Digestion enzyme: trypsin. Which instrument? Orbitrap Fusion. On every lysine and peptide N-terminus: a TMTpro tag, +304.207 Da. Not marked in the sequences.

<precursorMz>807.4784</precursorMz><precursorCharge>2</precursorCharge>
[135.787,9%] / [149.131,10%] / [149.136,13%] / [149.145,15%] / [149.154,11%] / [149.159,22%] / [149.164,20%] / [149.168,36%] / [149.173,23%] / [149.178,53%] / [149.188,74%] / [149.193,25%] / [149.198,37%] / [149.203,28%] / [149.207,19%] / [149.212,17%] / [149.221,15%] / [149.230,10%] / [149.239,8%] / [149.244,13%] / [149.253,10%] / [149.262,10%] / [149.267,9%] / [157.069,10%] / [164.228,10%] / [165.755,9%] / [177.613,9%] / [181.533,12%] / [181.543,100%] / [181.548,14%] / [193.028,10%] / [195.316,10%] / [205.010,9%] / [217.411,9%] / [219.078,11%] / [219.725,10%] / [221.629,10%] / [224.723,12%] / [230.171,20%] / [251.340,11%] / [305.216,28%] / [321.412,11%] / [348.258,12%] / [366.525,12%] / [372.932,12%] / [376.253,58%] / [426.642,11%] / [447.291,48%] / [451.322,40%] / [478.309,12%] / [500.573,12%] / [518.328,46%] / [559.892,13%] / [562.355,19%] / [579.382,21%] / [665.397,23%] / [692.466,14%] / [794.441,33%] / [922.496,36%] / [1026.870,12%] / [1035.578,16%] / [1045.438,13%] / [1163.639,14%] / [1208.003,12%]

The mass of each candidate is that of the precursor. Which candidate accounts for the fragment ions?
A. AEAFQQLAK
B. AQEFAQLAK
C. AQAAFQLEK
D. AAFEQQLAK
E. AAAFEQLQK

Candidate E, AAAFEQLQK. The counts of b and y ions that match are 3 for A, 3 for B, 3 for C, 4 for D and 11 for E.

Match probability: 0.99
Annotation: 451.322 [y1], 579.382 [y2], 692.466 [y3], 376.253 [b1], 447.291 [b2], 518.328 [b3], 665.397 [b4], 794.441 [b5], 922.496 [b6], 1035.578 [b7], 1163.639 [b8], 562.355 [y2-NH3], 348.258 [a1], 305.216 [whole tag]